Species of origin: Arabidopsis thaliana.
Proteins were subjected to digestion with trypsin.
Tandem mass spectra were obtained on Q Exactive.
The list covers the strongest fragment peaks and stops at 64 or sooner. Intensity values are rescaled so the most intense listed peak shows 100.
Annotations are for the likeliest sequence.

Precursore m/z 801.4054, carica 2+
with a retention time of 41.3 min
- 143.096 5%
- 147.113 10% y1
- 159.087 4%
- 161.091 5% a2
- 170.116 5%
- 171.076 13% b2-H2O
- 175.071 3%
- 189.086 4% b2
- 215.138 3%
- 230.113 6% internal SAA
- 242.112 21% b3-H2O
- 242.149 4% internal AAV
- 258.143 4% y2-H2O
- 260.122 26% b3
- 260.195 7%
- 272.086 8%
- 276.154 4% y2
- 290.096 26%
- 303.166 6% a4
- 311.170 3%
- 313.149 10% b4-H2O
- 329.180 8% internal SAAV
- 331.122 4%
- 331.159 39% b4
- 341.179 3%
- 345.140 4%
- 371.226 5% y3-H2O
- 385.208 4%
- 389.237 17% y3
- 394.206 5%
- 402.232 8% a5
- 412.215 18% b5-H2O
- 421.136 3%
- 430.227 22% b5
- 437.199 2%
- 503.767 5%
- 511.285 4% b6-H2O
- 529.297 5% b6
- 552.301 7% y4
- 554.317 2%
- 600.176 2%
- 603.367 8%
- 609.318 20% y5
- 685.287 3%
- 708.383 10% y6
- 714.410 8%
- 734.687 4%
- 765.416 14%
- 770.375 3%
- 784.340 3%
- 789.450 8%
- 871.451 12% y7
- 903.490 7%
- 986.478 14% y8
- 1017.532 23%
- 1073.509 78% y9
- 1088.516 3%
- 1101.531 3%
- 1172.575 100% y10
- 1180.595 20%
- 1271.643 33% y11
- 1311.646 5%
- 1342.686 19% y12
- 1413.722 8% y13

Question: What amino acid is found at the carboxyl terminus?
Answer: Lysine, symbol K.

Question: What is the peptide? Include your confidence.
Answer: TSAAVVSDYVGYLEK
Confidence: 0.99
Could also be: none found

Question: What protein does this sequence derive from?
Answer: Acetyl-CoA carboxylase 1 (ACC1, Q38970), residues 568 to 582 (other genes whose proteins hold it: 3).

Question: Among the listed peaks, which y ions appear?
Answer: y1, y2, y3, y4, y5, y6, y7, y8, y9, y10, y11, y12 and y13.

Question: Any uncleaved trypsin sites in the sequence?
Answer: No missed sites.